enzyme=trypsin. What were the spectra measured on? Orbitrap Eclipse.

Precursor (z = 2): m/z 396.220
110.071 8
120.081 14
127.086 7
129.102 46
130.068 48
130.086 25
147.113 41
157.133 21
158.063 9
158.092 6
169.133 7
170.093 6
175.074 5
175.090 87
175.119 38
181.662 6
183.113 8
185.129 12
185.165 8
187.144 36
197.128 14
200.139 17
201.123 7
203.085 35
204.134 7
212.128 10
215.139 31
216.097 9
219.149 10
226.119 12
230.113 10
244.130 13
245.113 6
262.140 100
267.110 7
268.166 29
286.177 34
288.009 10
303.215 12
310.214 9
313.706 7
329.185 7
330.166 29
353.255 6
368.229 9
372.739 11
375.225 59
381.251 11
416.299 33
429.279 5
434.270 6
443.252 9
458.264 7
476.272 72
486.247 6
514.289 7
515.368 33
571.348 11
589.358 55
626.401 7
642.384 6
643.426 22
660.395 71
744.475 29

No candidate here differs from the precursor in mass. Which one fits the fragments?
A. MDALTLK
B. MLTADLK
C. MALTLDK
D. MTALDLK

Choose C, MALTLDK. Ion matches (b and y): 2 for A, 3 for B, 7 for C and 3 for D.

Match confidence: 0.99
Peak annotations:
  262.140 y2
  175.090 a2
  476.272 y4
  660.395 y6
  375.225 y3
  589.358 y5
  129.102 y1-18
  147.113 y1
  187.144 LT-28 internal
  203.085 b2
  286.177 y5-18^2
  215.139 LT internal
  330.166 TLD internal
  130.086 y1-17
  157.133 AL-28 internal
  197.128 LT-18 internal
  244.130 y2-18
  185.129 AL internal
  571.348 y5-18
  443.252 LTLD internal
  458.264 y4-18
  642.384 y6-18
  245.113 y2-17